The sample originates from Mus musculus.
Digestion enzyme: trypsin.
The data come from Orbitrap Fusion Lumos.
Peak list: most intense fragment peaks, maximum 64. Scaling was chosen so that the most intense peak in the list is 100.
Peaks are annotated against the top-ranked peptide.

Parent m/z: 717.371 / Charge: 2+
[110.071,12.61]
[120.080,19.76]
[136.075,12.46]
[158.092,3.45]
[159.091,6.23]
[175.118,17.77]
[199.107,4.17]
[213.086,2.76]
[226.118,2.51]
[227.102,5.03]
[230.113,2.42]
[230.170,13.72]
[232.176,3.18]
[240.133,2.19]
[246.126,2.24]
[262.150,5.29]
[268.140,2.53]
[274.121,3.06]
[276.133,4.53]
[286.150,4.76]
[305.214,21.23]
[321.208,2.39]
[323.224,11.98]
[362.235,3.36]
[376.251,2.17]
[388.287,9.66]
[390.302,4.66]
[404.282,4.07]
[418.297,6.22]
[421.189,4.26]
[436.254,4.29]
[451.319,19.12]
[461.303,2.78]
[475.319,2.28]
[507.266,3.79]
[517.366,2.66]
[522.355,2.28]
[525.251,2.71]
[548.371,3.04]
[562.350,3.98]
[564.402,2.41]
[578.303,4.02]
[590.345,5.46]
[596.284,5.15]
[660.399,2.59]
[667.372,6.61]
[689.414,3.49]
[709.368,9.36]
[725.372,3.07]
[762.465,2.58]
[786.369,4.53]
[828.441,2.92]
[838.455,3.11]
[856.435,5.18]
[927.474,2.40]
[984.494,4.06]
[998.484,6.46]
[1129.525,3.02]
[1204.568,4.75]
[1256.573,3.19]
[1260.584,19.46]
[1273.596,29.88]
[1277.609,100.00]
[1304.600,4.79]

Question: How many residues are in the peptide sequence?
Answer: The peptide has 9 residues.

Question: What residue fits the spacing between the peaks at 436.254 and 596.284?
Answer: The difference is 160.030, which corresponds to cysteine (C) with carbamidomethylation, residue mass 160.031.

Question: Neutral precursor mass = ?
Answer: Using (m/z − 1.00728) × 2, the mass is 1432.727 Da.

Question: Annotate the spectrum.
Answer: {"120.080": "imm F", "158.092": "y1-NH3", "175.118": "y1", "286.150": "y2-NH3", "305.214": "tag ion", "436.254": "b1", "507.266": "y4", "578.303": "y5", "596.284": "b2", "709.368": "b3", "725.372": "y6", "828.441": "a4", "838.455": "y7", "856.435": "b4", "927.474": "b5", "984.494": "b6", "998.484": "y8"}

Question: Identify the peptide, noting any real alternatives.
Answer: (tmtpro)-MC(cam)LFAGFQR
Est. probability: 0.99

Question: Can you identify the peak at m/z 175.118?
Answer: The ion y1 accounts for m/z 175.118: the last residue (R), charge 1+.